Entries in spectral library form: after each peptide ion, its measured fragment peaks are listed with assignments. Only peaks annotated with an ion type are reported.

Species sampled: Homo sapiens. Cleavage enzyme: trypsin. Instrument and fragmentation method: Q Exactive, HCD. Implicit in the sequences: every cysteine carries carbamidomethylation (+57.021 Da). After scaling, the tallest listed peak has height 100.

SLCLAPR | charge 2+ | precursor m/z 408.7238
(112.0871 : 1) Imm-R-NH3
(133.0428 : 26) Imm-C(cam)
(158.0922 : 2) y1-NH3+
(173.1282 : 95) a2+
(175.1188 : 12) y1+
(183.1126 : 2) b2-H2O+
(201.1232 : 12) b2+
(246.1269 : 16) int. LC-CO
(255.1448 : 18) y2-NH3+
(272.1715 : 15) y2+
(274.1216 : 8) int. LC
(300.1508 : 1) y5-NH3++
(308.6649 : 7) y5++
(326.1819 : 5) y3-NH3+
(343.2083 : 34) y3+
(345.1587 : 5) int. CLA
(361.1535 : 5) b3+
(456.2919 : 46) y4+
(599.2949 : 4) y5-NH3+
(616.3217 : 100) y5+
Conf.: almost certain